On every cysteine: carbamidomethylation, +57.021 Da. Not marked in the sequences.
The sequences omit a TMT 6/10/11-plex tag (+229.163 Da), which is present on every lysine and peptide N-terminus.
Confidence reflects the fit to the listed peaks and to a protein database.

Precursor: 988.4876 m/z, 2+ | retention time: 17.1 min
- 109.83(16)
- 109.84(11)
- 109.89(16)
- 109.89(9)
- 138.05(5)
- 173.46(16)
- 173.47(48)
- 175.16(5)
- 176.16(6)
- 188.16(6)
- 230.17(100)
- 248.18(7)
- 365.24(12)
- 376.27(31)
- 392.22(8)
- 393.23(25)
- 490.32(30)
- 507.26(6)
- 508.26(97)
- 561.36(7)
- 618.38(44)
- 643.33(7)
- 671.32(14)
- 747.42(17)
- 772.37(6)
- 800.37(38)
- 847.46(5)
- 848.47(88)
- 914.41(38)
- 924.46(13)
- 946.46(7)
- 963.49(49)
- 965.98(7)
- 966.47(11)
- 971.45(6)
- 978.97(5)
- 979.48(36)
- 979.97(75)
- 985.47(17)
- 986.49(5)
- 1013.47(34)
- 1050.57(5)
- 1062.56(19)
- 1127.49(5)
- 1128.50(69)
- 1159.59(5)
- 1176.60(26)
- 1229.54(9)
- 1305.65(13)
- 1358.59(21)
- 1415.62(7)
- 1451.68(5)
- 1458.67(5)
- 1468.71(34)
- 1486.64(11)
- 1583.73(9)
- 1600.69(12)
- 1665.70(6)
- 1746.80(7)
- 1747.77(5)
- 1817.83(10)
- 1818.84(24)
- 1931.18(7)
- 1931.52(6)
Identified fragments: y_1 = 376.27, y_2 = 490.32, y_3 = 561.36, y_4 = 618.38, y_5 = 747.42, y_6 = 848.47, y_7 = 963.49, y_8 = 1062.56, y_9 = 1176.60, y_10 = 1305.65, y_11 = 1468.71, y_12 = 1583.73, b_1 = 393.23, b_2 = 508.26, b_3 = 671.32, b_4 = 800.37, b_5 = 914.41, b_6 = 1013.47, b_7 = 1128.50, b_8 = 1229.54, b_9 = 1358.59, b_10 = 1415.62, b_11 = 1486.64, b_12 = 1600.69, y_7-NH3 = 946.46, y_9-NH3 = 1159.59, y_11-NH3 = 1451.68, a_1 = 365.24, a_3 = 643.33, a_4 = 772.37, prec-H2O^2 = 979.48, prec-NH3^2 = 979.97, whole tag = 230.17
Likeliest peptide: YDYENVDTEGANK [very high]
PTMs: only the fixed ones | Elemental formula: C80[13C]8H132N18[15N]2O31 | Explained intensity: 77% | Cleavages seen: 12 of 12 | Protein's organism: Chaetomium thermophilum

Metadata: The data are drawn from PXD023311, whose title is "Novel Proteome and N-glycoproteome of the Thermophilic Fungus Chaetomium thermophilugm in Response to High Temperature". The sample comes from Thermochaetoides thermophila. Sample details: strain: CGMCC 3.17990; material: mycelium; medium: CCM medium; time: 3 days growth; temperature: 30, 50 and 55 °C mixed in one TMT set; fraction: 9. Proteolytic enzyme: trypsin. Acquisition details: instrument Q Exactive Plus, fragmentation HCD.